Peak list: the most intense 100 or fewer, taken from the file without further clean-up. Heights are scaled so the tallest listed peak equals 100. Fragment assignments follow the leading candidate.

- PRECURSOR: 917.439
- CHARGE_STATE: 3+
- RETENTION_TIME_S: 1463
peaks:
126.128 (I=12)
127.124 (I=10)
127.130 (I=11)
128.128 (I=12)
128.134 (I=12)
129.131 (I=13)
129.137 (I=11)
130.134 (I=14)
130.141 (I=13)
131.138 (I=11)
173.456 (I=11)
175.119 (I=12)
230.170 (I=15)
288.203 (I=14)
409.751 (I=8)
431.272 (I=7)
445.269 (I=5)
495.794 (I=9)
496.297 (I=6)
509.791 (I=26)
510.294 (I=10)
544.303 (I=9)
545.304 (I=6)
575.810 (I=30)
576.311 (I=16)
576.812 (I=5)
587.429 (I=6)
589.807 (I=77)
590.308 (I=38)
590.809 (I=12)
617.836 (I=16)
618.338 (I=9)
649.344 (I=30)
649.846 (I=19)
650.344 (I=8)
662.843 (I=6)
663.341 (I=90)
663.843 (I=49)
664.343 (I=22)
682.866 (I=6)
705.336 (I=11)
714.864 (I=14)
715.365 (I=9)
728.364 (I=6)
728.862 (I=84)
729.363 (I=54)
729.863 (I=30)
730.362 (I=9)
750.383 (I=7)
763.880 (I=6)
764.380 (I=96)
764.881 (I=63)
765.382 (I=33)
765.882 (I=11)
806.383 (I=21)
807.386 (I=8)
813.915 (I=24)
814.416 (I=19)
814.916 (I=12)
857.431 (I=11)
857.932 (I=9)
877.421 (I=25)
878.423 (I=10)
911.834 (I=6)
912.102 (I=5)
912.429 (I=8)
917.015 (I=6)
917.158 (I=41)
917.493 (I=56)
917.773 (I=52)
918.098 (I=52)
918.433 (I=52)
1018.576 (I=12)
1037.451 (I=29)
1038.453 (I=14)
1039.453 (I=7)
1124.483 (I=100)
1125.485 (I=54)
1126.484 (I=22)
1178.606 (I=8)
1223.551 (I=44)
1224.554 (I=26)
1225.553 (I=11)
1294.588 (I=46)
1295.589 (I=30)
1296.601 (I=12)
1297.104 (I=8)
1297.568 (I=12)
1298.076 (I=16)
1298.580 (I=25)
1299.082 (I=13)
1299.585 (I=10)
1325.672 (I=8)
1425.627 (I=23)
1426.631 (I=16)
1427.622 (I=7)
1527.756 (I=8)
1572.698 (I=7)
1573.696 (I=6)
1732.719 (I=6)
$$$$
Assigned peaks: tag reporter (126.128) | tag reporter (127.124) | tag reporter (127.130) | tag reporter (128.128) | tag reporter (128.134) | tag reporter (129.131) | tag reporter (129.137) | tag reporter (130.134) | tag reporter (130.141) | tag reporter (131.138) | y1 (175.119) | intact tag (230.170) | y2 (288.203) | b3++ (409.751) | b4++ (445.269) | b5++ (509.791) | b5++ isotope (510.294) | b1 (587.429) | b6++ (589.807) | b6++ isotope (590.308) | b6++ 2nd isotope (590.809) | b7++ (663.341) | b7++ isotope (663.843) | b7++ 2nd isotope (664.343) | y5 (705.336) | b8++ (728.862) | b8++ isotope (729.363) | b8++ 2nd isotope (729.863) | b8++ 3rd isotope (730.362) | b9++ (764.380) | b9++ isotope (764.881) | b9++ 2nd isotope (765.382) | b9++ 3rd isotope (765.882) | y6 (806.383) | y6 isotope (807.386) | b10++ (813.915) | b10++ isotope (814.416) | b10++ 2nd isotope (814.916) | b11++ (857.431) | b11++ isotope (857.932) | y7 (877.421) | y7 isotope (878.423) | b5 (1018.576) | y8 (1037.451) | y8 isotope (1038.453) | y8 2nd isotope (1039.453) | y9 (1124.483) | y9 isotope (1125.485) | y9 2nd isotope (1126.484) | b6 (1178.606) | y10 (1223.551) | y10 isotope (1224.554) | y10 2nd isotope (1225.553) | y11 (1294.588) | y11 isotope (1295.589) | y11 2nd isotope (1296.601) | b7 (1325.672) | y12 (1425.627) | y12 isotope (1426.631) | b9 (1527.756) | y13 (1572.698) | y13 isotope (1573.696) | y14 (1732.719)
Candidates:
#1 [TMT6plex]-K[TMT6plex]AC[Carbamidomethyl]AEC[Carbamidomethyl]FMAVSC[Carbamidomethyl]ATC[Carbamidomethyl]QEIR (near certain, 99%)
Elemental formula: C107[13C]8H190N30[15N]2O35S5 | Monoisotopic mass: 2749.2884 Da | Explained intensity: 72% | Backbone bonds with an ion: 15 of 18 | Protein: Serine/threonine-protein phosphatase 4 regulatory subunit 1 (PPP4R1, Q8TF05) | Position in protein: 270-288 | Taxon: Homo sapiens

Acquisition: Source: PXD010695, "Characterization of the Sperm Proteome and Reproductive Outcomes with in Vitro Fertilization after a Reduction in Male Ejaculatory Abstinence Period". In terms of species, the sample is from Homo sapiens. Sample conditions: material: sperm from semen; clinical group: normal. For digestion, trypsin was used. The fragmentation method was HCD, and the measurements were made on Orbitrap Fusion.